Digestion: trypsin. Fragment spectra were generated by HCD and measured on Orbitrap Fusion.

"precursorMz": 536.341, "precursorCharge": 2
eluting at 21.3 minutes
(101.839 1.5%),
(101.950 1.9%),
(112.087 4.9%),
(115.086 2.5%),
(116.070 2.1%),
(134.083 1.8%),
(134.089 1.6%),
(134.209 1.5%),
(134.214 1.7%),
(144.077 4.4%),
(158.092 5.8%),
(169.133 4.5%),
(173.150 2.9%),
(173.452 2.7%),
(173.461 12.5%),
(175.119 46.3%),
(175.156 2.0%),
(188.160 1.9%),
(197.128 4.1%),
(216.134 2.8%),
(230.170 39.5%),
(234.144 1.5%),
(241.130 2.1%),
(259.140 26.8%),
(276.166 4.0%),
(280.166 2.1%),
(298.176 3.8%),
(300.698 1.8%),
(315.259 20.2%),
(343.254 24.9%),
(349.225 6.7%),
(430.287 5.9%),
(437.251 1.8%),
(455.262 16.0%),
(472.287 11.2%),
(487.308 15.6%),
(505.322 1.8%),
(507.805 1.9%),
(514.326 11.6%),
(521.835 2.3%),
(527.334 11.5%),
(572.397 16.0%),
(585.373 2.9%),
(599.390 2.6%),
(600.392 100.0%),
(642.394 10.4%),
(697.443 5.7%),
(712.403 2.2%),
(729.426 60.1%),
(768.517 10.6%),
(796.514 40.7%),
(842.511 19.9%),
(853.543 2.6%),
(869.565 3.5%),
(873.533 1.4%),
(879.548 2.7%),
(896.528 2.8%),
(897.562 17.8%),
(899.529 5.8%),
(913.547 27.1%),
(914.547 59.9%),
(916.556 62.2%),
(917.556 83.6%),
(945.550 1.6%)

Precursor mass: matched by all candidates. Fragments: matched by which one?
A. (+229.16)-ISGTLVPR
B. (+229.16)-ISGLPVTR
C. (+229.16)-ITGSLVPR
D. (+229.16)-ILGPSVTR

(+229.16)-ISGLPVTR, choice B. Matched b and y ions: 8 for A, 13 for B, 4 for C and 8 for D.

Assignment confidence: high, 99%
Labelled peaks:
ion	m/z
b4	600.39
y7	729.43
y1	175.12
b6	796.51
whole tag	230.17
y2-NH3	259.14
b1	343.25
a1	315.26
b7	897.56
a4	572.40
y4-NH3	455.26
b3	487.31
p-H2O^2	527.33
y4	472.29
a6	768.52
y6	642.39
b2	430.29
y1-NH3	158.09
b5	697.44
immonium R-NH3	112.09
int PV-CO	169.13
int PV	197.13
y2	276.17
int PVT	298.18
a7	869.57
y5	585.37
b7-H2O	879.55
y7-NH3	712.40
int PVT-H2O	280.17